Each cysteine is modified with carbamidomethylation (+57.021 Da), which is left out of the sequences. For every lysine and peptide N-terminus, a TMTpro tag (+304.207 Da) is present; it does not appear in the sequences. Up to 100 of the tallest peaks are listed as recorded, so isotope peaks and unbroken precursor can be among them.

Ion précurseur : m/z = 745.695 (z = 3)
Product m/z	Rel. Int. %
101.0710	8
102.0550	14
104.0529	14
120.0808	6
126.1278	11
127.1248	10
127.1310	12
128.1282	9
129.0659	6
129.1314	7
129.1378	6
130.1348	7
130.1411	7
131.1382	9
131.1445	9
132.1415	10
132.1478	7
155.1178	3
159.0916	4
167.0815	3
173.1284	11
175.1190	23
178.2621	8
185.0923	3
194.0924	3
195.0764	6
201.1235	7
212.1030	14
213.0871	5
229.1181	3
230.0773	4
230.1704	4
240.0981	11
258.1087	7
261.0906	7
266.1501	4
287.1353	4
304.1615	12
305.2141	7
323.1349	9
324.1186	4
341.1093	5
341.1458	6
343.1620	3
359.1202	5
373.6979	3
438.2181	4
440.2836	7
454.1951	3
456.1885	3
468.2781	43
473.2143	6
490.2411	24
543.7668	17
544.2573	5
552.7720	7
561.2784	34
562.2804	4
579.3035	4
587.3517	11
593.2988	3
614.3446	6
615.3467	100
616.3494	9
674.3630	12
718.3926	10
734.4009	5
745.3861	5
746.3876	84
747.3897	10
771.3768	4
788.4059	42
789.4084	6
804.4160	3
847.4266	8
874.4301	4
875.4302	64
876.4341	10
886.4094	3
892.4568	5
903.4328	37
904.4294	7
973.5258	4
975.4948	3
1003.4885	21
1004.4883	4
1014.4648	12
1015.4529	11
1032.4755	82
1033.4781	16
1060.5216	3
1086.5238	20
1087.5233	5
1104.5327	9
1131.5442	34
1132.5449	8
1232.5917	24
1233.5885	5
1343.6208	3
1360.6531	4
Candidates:
1) YFMEQTVEDNLAWER	99%
Mods: only the fixed ones; Elemental formula: C94[13C]7H148N22[15N]2O31S; Calculated monoisotopic mass: 2234.0639 Da; Bond coverage: 13 of 14; Source protein: Myomesin 2 (Myom2, Q14BI5); Protein positions: 129-143; Taxon: Mus musculus; Order taken from the database: M3-E4
Ions assigned: y1 (175.1190), y2 (304.1615), y3 (490.2411), y4 (561.2784), y5 (674.3630), y6 (788.4059), y7 (903.4328), y8 (1032.4755), y9 (1131.5442), y10 (1232.5917), y11 (1360.6531), b1 (468.2781), b2 (615.3467), b4 (875.4302), b5 (1003.4885), b6 (1104.5327), y2-NH3 (287.1353), y3-NH3 (473.2143), y4-NH3 (544.2573), y6-NH3 (771.3768), y7-NH3 (886.4094), y8-H2O (1014.4648), y8-NH3 (1015.4529), y11-NH3 (1343.6208), b6-H2O (1086.5238), a1 (440.2836), a2 (587.3517), a3 (718.3926), a5 (975.4948), internal TV-CO (173.1284), internal TV (201.1235), internal VE (229.1181), internal DN (230.0773), internal EQ-H2O (240.0981), internal EQ (258.1087), internal ME (261.0906), internal EDN-H2O (341.1093), internal DNL (343.1620), internal EDN (359.1202), Q immonium (101.0710), E immonium (102.0550), M immonium (104.0529), F immonium (120.0808), W immonium (159.0916), whole tag (305.2141), tag reporter (126.1278), tag reporter (127.1248), tag reporter (127.1310), tag reporter (128.1282), tag reporter (129.1314), tag reporter (129.1378), tag reporter (130.1348), tag reporter (130.1411), tag reporter (131.1382), tag reporter (131.1445), tag reporter (132.1415), tag reporter (132.1478), y4 M+1 (562.2804), b2 M+1 (616.3494), y6 M+1 (789.4084), b4 M+1 (876.4341), y7 M+1 (904.4294), b5 M+1 (1004.4883), y8 M+1 (1033.4781), b6-H2O M+1 (1087.5233), y9 M+1 (1132.5449), y10 M+1 (1233.5885)

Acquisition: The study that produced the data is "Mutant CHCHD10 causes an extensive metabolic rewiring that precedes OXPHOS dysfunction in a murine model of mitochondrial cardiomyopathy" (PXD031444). Organism: Mus musculus. The sample: material: heart. Proteins were proteolysed with trypsin. Data were collected with HCD fragmentation on Orbitrap Fusion Lumos.